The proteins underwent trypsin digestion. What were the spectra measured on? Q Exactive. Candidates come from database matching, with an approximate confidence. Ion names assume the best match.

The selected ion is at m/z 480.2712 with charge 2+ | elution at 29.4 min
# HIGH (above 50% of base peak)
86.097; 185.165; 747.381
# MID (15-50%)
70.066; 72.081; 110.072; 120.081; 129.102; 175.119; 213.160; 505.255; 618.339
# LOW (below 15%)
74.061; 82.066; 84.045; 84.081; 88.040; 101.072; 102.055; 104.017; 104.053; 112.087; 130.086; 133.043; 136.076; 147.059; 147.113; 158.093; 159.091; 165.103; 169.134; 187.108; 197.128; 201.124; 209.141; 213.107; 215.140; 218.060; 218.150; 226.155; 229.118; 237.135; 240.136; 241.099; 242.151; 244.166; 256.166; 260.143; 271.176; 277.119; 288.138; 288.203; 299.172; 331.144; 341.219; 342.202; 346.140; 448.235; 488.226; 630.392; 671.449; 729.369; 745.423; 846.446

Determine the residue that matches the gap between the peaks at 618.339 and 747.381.
Observed difference: 129.042. Matching residue: glutamate (E). Residue mass: 129.043.

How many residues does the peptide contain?
Length: 8 residues.

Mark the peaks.
ion	m/z
imm. V	72.081
imm. E-H2O	84.045
imm. L/I	86.097
imm. E	102.055
imm. R-NH3	112.087
imm. C(cam)	133.043
y1-NH3	158.093
y1	175.119
a2	185.165
VE-CO internal	201.124
b2	213.160
GC(+57.02) internal	218.060
VE internal	229.118
y2-NH3	271.176
y2	288.203
IGC(+57.02) internal	331.144
b3	342.202
y3	448.235
y4-NH3	488.226
y4	505.255
y5	618.339
y6-H2O	729.369
y6	747.381
y7	846.446

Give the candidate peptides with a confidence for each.
1. LVEIGC(+57.02)LR, probability 99%

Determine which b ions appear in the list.
b2 and b3.

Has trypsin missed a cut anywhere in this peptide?
Missed sites: 0.

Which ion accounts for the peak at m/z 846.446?
Ion y7 is the peak at m/z 846.446: the last 7 residues (VEIGCLR), charge 1+.

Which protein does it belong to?
gluconokinase (M514_06801, A0A085NB52), residues 307 to 314; it is shared, with other genes numbering 1.